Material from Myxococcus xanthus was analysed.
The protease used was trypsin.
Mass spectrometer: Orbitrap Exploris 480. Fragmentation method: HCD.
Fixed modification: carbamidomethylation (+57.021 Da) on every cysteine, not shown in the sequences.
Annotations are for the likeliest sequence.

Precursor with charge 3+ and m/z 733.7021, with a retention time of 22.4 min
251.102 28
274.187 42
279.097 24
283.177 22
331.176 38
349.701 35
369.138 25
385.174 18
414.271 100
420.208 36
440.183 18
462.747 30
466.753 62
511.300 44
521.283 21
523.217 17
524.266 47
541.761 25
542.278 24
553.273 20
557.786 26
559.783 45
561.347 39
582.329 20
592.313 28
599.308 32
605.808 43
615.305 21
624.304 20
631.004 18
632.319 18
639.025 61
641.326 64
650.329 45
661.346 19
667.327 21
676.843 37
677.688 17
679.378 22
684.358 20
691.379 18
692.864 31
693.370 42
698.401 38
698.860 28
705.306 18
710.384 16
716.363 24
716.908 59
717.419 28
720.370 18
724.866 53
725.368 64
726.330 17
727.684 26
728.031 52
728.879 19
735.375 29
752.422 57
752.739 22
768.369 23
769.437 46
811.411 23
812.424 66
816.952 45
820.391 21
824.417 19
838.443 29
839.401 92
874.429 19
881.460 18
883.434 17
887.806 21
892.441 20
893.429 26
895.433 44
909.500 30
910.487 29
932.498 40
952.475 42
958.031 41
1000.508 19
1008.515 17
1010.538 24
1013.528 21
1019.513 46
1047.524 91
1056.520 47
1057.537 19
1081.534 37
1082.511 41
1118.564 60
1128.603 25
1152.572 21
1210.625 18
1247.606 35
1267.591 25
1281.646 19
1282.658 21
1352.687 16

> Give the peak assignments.
y4: 414.27
y5: 561.35
y6: 698.40
y6++: 349.70
y7: 769.44
y8: 932.50
y8++: 466.75
y9: 1047.52
y9++: 524.27
y10: 1118.56
y10++: 559.78
y11: 1247.61
y11++: 624.30
y13++: 716.36
y16++: 892.44
b5: 553.27
b7: 768.37
b8: 839.40
b8++: 420.21
b9: 952.48
b10: 1081.53
b11: 1152.57
b12: 1267.59
y11-H2O++: 615.31
y16-H2O++: 883.43
a8: 811.41
prec-H2O+++: 727.68
prec-NH3+++: 728.03

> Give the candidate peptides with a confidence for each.
LSSQHSQALEAN[Deamidated]YAHFPGLK (99%)